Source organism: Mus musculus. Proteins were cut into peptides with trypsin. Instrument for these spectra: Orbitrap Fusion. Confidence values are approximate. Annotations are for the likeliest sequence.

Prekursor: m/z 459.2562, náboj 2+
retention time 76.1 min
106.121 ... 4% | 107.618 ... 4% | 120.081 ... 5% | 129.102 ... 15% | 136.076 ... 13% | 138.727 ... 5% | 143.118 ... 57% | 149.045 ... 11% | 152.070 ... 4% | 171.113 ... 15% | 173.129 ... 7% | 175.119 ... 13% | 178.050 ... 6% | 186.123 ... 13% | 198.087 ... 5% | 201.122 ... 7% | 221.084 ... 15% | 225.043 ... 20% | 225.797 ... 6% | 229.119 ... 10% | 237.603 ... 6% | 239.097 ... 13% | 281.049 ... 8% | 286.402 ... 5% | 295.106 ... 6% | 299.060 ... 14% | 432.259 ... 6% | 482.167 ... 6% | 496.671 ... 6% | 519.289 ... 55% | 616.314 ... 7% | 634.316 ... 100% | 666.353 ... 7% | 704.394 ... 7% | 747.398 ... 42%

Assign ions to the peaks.
a2	143.118
b2	171.113
y1	175.119
internal ID-CO	201.122
internal ID	229.119
y4	432.259
y5	519.289
y6	634.316
y7	747.398

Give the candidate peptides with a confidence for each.
1. GLIDSSGLR 99%

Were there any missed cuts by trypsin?
Zero missed sites.

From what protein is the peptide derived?
DBH-like monooxygenase protein 1 (Moxd1, Q9CXI3), residues 316 to 324.

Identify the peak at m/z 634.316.
The ion y6 gives the peak at m/z 634.316; it corresponds to the last 6 residues (DSSGLR), charge 1+.

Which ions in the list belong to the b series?
b2.